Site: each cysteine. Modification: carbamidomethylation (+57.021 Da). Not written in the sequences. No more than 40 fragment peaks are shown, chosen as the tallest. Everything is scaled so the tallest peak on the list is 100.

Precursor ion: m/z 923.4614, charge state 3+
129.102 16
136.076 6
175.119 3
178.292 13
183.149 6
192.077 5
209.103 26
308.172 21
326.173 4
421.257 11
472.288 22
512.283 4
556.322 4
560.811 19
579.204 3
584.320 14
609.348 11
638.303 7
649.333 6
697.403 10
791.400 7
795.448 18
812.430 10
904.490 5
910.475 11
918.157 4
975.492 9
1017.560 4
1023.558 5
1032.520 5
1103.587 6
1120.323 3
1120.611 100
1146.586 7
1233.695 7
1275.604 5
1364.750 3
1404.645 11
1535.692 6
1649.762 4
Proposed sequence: AHVLYIDYGNEEMIPIDSVHPLSR
Estimated confidence: 0.99
Modifications: none | Calculated monoisotopic mass: 2767.3640 Da | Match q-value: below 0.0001 | Protein match: Tudor domain-containing protein 1 (Tdrd1, Q99MV1) | Residues: 339-362 | Observed mass: 2767.362 Da
Peak identities:
- Y immonium, 136.076
- y1, 175.119
- b2, 209.103
- b3, 308.172
- internal PID, 326.173
- b4, 421.257
- y4, 472.288
- y9^2, 512.283
- a5, 556.322
- y10^2, 560.811
- b5, 584.320
- y5, 609.348
- b11^2, 638.303
- internal PIDSVH, 649.333
- b6, 697.403
- y7, 795.448
- b7, 812.430
- y8, 910.475
- b8, 975.492
- y9, 1023.558
- b9, 1032.520
- y10-NH3, 1103.587
- y10, 1120.611
- y11, 1233.695
- b11, 1275.604
- b12, 1404.645
- b13, 1535.692

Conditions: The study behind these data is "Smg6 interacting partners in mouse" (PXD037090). Origin (species): Mus musculus. Conditions of this sample: material: chromatoid body from testis; genotype: control (Smg6 floxed, Ngn3-Cre negative); extract: DDX4 immunoprecipitation (chromatoid body isolation). Enzyme used for proteolysis: trypsin. Mass spectrometer: LTQ Orbitrap Elite. Fragmentation method: HCD.